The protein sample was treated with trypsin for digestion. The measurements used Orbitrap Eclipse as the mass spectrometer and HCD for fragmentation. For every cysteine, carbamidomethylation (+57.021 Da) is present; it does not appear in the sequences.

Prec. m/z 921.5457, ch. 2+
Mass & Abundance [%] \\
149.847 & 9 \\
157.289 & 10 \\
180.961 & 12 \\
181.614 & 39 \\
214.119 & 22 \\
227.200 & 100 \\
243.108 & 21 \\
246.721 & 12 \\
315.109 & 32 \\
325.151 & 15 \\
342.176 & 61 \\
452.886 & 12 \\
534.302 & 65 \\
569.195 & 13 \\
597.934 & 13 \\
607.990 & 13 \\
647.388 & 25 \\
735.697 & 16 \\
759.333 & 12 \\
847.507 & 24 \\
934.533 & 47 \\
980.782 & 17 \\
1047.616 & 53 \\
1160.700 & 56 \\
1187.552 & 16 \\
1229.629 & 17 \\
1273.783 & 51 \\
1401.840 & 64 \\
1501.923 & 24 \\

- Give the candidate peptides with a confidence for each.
  1. VNQVQIILSSILPYVR (prob. 0.99)

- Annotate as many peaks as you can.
  214.119 = b2; 243.108 = internal NQ; 325.151 = b3-NH3; 342.176 = b3; 534.302 = y4; 647.388 = y5; 847.507 = y7; 934.533 = y8; 1047.616 = y9; 1160.700 = y10; 1273.783 = y11; 1401.840 = y12

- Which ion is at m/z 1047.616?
  m/z 1047.616 is labelled y9, which refers to the last 9 residues (LSSILPYVR), charge 1+.

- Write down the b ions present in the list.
  b2 and b3.